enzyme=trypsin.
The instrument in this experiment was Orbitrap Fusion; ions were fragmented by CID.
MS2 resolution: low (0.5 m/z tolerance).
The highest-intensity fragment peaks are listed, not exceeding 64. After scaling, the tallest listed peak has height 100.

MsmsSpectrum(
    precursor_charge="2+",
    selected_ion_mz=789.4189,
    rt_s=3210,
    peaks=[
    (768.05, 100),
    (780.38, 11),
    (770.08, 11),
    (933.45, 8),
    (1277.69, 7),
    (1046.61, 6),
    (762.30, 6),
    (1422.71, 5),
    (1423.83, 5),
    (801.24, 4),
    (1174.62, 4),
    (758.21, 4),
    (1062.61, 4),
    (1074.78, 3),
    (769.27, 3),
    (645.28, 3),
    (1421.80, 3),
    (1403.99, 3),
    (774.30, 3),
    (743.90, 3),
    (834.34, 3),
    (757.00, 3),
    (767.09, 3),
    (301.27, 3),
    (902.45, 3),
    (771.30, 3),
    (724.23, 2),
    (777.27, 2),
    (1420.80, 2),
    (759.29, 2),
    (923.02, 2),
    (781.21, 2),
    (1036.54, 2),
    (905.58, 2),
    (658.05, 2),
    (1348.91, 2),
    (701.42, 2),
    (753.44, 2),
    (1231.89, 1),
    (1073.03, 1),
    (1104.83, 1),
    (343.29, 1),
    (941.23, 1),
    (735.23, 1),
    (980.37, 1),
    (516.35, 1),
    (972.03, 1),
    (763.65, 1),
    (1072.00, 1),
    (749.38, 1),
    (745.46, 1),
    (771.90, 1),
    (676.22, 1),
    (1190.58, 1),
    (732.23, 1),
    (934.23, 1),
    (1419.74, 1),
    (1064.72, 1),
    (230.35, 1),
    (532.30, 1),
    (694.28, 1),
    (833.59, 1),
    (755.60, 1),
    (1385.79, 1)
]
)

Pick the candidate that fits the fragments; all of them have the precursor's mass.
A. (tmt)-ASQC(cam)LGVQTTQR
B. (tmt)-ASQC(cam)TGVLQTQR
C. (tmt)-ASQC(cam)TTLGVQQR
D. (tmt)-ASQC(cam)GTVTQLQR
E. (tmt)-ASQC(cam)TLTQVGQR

(B)
Matched b and y ions stand at 10 for A, 16 for B, 10 for C, 11 for D and 10 for E.

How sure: almost certain
Peak identities:
- 301.27: b1
- 645.28: y5
- 780.38: parent-H2O++
- 834.34: b6
- 902.45: y8
- 933.45: b7
- 1046.61: b8
- 1062.61: y9
- 1174.62: b9
- 1277.69: y11